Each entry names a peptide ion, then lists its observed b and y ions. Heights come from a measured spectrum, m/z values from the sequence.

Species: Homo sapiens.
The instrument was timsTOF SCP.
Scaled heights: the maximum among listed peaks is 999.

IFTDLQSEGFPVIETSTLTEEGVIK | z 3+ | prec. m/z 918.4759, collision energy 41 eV
362.207,431 "b3"; 416.287,848 "y4"; 477.234,666 "b4"; 545.329,538 "y5"; 590.318,212 "b5";
653.840,893 "y12^2"; 674.372,840 "y6"; 718.377,620 "b6"; 775.420,999 "y7"; 805.409,416 "b7";
808.443,939 "y15^2"; 888.504,704 "y8"; 934.452,98 "b8"; 975.009,447 "y18^2"; 989.551,409 "y9";
991.473,363 "b9"; 1076.583,469 "y10"; 1138.542,409 "b10"; 1177.631,939 "y11"; 1235.594,719 "b11";
1334.663,242 "b12"

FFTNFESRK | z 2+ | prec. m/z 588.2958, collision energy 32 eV
295.144,397 "b2"; 390.246,488 "y3"; 396.192,370 "b3"; 519.289,406 "y4"; 657.303,333 "b5";
666.357,324 "y5"; 780.400,999 "y6"; 786.346,338 "b6"; 881.448,557 "y7"; 1028.516,360 "y8";
1029.479,224 "b8"

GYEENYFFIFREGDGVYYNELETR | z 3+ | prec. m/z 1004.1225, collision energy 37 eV
479.177,617 "b4"; 518.293,638 "y4"; 761.379,712 "y6"; 924.432,659 "y15^2"; 980.974,999 "y16^2";
1050.420,510 "b8"; 1054.508,510 "y17^2"

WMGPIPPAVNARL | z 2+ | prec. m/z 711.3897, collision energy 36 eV
318.127,637 "b2"; 359.240,326 "y3"; 375.149,999 "b3"; 473.283,807 "y4"; 572.352,377 "y5";
585.285,481 "b5"; 643.389,407 "y6"; 740.441,570 "y7"; 837.494,843 "y8"; 850.428,651 "b8";
1047.631,385 "y10"; 1104.652,348 "y11"